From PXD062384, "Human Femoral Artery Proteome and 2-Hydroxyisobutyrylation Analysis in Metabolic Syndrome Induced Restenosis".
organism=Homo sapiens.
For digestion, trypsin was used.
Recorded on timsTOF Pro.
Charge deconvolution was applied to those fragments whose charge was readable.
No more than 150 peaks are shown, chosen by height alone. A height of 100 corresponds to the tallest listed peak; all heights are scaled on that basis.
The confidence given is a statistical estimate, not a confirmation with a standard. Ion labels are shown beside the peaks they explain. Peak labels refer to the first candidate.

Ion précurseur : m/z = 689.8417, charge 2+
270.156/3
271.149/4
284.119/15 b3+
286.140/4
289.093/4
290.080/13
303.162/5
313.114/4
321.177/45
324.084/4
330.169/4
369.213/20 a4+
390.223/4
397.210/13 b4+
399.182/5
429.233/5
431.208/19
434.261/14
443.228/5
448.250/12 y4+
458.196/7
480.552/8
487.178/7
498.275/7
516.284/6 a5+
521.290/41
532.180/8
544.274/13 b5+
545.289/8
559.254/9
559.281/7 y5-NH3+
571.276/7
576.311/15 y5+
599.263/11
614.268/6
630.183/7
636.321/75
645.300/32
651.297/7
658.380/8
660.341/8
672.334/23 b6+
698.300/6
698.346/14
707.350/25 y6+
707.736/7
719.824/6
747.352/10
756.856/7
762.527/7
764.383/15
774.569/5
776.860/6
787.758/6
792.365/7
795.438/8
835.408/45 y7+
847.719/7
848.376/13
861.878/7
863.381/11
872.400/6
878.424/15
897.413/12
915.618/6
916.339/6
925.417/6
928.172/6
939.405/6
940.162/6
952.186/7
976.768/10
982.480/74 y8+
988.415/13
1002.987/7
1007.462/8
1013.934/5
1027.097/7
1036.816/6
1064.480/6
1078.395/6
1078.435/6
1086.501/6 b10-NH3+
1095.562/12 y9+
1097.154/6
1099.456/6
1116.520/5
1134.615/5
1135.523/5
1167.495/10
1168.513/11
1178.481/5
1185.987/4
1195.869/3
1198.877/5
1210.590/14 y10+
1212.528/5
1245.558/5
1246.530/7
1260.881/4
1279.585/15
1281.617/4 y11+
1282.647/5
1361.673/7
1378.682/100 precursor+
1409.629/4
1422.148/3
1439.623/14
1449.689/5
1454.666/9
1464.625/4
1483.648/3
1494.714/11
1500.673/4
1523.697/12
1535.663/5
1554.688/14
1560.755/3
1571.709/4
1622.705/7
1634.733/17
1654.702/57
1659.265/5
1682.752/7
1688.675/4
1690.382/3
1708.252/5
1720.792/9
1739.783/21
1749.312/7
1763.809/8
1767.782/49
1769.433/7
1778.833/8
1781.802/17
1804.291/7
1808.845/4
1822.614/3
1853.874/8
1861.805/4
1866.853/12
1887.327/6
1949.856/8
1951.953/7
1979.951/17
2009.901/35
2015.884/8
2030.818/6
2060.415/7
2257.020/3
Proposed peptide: PADIFQMQATTR
Estimated confidence: 99%
Could also be: none found
Molecular formula: C59H95N17O19S | Taxon: Homo sapiens | Peptide ends: one end was not made by the enzyme | Stretches of unproven order: A9-R12